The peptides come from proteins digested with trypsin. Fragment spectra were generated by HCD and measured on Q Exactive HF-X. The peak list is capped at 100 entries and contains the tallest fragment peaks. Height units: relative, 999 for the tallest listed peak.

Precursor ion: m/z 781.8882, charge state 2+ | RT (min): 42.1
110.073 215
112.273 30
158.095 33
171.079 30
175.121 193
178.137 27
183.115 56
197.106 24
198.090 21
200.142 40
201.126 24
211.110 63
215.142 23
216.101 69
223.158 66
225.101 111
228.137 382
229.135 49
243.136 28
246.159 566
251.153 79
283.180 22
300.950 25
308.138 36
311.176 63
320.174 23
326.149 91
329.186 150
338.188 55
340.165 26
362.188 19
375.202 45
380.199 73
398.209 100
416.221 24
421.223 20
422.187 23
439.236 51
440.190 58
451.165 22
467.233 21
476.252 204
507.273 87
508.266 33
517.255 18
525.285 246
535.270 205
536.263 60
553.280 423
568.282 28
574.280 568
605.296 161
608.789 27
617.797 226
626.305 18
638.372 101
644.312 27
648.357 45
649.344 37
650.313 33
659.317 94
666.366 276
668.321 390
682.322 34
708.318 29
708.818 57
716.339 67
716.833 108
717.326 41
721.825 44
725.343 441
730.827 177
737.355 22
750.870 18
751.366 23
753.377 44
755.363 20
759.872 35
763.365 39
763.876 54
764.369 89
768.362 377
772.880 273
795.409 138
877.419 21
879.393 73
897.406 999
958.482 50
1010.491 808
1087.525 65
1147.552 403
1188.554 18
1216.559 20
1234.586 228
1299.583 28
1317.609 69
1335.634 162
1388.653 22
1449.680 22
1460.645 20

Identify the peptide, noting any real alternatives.
1. INTSHIEYETEAR [high]

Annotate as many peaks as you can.
mz,ion
897.406,y7
1010.491,y8
574.280,y9^2
246.159,y2
725.343,y12^2
553.280,b5
1147.552,y9
668.321,y11^2
228.137,b2
768.362,y6
666.366,b6
772.880,parent-18^2
525.285,a5
1234.586,y10
617.797,y10^2
110.073,Imm-H
535.270,b5-18
476.252,y4
175.121,y1
1335.634,y11
605.296,y5
329.186,b3
795.409,b7
225.101,int. SH
716.833,y12-17^2
638.372,a6
398.209,b7^2
659.317,y11-18^2
326.149,int. TSH
251.153,int. HI
879.393,y7-18
380.199,int. HIE
1317.609,b11
216.101,int. NT
716.339,y12-18^2
223.158,int. HI-28
1087.525,b9
211.110,b2-17
311.176,b3-18
338.188,int. SHI
439.236,int. TSHI
958.482,b8
229.135,y2-17
648.357,b6-18
375.202,y3
200.142,a2
649.344,b6-17
308.138,int. TSH-18
158.095,y1-17
243.136,int. IE
608.789,y10-18^2
416.221,b4
197.106,int. SH-28
320.174,int. SHI-18
215.142,int. IE-28
1388.653,b12
1449.680,y12
467.233,int. SHIE
198.090,int. NT-18
362.188,int. HIE-18

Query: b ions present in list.
b2, b3, b4, b5, b6, b7, b8, b9, b11 and b12.

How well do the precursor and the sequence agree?
Theoretical m/z 781.8759; mass error +15.7 ppm.